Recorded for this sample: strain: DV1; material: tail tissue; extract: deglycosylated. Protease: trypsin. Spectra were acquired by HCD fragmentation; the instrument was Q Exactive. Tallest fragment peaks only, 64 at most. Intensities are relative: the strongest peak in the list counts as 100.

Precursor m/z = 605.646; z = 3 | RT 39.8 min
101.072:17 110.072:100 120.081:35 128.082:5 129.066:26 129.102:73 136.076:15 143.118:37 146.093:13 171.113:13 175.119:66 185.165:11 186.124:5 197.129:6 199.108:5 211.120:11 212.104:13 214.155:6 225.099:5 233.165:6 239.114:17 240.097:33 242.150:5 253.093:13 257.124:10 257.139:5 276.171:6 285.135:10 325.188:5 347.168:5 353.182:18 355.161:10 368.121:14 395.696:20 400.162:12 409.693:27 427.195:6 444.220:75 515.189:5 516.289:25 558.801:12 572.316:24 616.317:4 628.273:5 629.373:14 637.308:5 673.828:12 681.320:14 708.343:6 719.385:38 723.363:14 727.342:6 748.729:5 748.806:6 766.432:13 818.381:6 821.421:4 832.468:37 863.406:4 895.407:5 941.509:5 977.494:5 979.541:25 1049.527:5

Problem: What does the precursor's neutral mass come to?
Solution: Using (m/z − 1.00728) × 3, the mass is 1813.916 Da.

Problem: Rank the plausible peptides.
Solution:
1. QQLVDDHFLFKPGDR | 99%

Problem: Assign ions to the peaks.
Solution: 175.119: y1, 347.168: y3, 444.220: y4, 572.316: y5, 719.385: y6, 832.468: y7, 979.541: y8, 558.801: y9++, 616.317: y10++, 673.828: y11++, 723.363: y12++, 257.124: b2, 427.195: y4-NH3, 239.114: b2-H2O, 240.097: b2-NH3, 353.182: b3-NH3, 681.320: b6-H2O, 818.381: b7-H2O, 409.693: b7-H2O++, 101.072: a1, 214.155: int QL-CO, 225.099: int DH-CO, 242.150: int QL, 253.093: int DH, 257.139: int HF-CO, 276.171: int FK, 285.135: int HF, 368.121: int DDH, 400.162: int DHF, 515.189: int DDHF, 110.072: Imm-H, 120.081: Imm-F
Likely also present: GLDADHLVIDHIQVNR (3+), giving 171.113: b2, 516.289: y4, 629.373: y5, 766.432: y6, 821.421: b8, 1049.527: b10